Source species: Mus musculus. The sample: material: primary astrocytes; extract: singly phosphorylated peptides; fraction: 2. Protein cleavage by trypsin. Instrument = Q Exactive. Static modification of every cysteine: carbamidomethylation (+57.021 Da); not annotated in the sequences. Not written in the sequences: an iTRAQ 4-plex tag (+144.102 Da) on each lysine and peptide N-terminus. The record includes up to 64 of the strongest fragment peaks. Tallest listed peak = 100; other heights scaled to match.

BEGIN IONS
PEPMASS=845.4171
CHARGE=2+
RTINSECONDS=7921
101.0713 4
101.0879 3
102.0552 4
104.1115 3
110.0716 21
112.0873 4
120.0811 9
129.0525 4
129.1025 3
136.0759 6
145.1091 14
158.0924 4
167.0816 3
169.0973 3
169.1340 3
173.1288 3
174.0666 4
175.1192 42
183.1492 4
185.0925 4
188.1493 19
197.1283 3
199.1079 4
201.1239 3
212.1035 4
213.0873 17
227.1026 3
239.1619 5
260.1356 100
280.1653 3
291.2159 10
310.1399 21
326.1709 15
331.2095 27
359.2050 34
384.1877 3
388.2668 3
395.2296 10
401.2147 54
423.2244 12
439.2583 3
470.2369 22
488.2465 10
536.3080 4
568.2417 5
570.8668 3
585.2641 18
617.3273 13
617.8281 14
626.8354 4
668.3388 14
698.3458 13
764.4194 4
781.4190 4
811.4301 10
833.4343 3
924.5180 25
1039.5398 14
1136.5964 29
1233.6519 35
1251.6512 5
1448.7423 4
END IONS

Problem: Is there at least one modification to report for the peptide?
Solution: Yes (phosphorylation on S10).

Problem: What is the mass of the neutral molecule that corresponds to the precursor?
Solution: From (m/z − 1.00728) × 2 we get 1688.820 Da.

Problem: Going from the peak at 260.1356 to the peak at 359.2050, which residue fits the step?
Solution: The match is valine (V): gap 99.0694, residue mass 99.0684.

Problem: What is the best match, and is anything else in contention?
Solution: DVPPDILLDS(ph)PER 0.99

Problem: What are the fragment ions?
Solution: 175.1192 [y1], 401.2147 [y3], 260.1356 [b1], 359.2050 [b2], 668.3388 [b5], 781.4190 [b6], 158.0924 [y1-NH3], 384.1877 [y3-NH3], 470.2369 [y4-H3PO4], 585.2641 [y5-H3PO4], 698.3458 [y6-H3PO4], 811.4301 [y7-H3PO4], 924.5180 [y8-H3PO4], 1039.5398 [y9-H3PO4], 1136.5964 [y10-H3PO4], 1233.6519 [y11-H3PO4], 617.3273 [y11-H3PO4²⁺], 331.2095 [a2], 169.1340 [internal VP-CO], 185.0925 [internal PD-CO], 197.1283 [internal VP], 199.1079 [internal PE-CO], 213.0873 [internal PD], 227.1026 [internal PE], 310.1399 [internal PPD], 326.1709 [internal PDI], 423.2244 [internal PPDI], 439.2583 [internal PDIL], 536.3080 [internal PPDIL], 102.0552 [imm(E)], 112.0873 [imm(R-NH3)], 145.1091 [whole tag], 617.8281 [y11-H3PO4²⁺ isotope]

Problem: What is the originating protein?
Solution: Nipped-B-like protein (Nipbl, Q6KCD5), residues 309 to 321.

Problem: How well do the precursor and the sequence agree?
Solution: Calc. m/z 845.4145, error +3.1 ppm.

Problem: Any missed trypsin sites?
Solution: None.